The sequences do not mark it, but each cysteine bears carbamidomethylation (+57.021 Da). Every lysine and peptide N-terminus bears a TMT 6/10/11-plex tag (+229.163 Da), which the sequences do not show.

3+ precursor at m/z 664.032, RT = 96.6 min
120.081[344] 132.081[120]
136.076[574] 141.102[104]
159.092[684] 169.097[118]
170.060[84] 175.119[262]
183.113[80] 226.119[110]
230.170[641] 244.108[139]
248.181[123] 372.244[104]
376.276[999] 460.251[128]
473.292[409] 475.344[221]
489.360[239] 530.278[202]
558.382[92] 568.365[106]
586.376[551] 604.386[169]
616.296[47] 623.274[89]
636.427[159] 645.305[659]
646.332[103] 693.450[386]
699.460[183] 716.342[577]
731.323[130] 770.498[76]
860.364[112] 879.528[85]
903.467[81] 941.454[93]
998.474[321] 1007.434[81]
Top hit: GQDDAPAGGIWGFIK
Assignment confidence: very high
Chemical formula: C86[13C]8H142N20[15N]2O25 | Explained intensity: 60% | Bonds covered: 10 of 14 | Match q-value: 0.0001 | Species: Mus musculus | Precursor neutral mass: 1989.074 Da | Residues the ladder does not order: G1-D3, P6-G8
Identified fragments:
120.08 Imm-F
141.10 AP-CO internal
159.09 Imm-W
169.10 AP internal
226.12 PAG internal
230.17 intact tag
244.11 WG internal
376.28 y1
489.36 y2
530.28 b3
636.43 y3
645.31 b4
693.45 y4
716.34 b5
879.53 y5
941.45 b8
998.47 b9

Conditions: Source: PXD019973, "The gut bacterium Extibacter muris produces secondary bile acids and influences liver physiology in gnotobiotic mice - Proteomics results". organism=Mus musculus. Recorded for this sample: material: liver. The proteins underwent trypsin digestion. Instrument of acquisition: Q Exactive HF.